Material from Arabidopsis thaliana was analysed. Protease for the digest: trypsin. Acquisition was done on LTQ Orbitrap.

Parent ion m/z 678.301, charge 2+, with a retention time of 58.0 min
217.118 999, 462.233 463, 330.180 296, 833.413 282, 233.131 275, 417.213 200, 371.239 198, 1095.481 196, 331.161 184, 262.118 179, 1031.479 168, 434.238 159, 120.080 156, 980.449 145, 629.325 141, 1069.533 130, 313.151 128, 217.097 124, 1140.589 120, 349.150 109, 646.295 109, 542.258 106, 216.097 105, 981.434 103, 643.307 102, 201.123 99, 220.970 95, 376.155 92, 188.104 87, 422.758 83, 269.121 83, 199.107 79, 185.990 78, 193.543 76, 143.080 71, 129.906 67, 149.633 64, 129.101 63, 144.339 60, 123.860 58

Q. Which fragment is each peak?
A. 120.080: F immonium; 233.131: a2; 371.239: y3; 376.155: b3; 417.213: y7(2+); 629.325: y5; 833.413: y7; 980.449: y8; 1031.479: y9-CH4SO; 1095.481: y9

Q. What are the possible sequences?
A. M(+15.99)LDM(+15.99)GFEEPVR
Estimated confidence: 99%

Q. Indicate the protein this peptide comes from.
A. DEAD-box ATP-dependent RNA helicase 5 (RH5, Q9C551), residues 277 to 287; the same sequence is also encoded elsewhere (other genes: 2).

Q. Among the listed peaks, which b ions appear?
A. b3.

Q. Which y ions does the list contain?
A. y3, y5, y7, y8 and y9.

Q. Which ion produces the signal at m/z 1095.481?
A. The signal at m/z 1095.481 corresponds to y9, namely the last 9 residues (DMGFEEPVR), charge 1+.